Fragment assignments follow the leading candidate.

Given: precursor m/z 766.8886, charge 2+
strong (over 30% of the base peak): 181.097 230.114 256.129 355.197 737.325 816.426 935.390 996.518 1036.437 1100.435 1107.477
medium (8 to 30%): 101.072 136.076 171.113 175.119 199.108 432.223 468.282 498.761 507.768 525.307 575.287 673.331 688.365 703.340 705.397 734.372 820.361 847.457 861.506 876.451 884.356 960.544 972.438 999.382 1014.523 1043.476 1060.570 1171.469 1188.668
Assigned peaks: no ion series assigned
Peptide call: none found
Neutral mass: 1531.763 Da

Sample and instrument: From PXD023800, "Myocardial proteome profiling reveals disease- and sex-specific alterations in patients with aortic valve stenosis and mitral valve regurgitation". Sampled organism(s): Homo sapiens. The sample: run type: pooled QC; method: Q Exactive HF-X, label-free data-dependent acquisition, unfractionated. The protease used was trypsin. Fragmentation | HCD.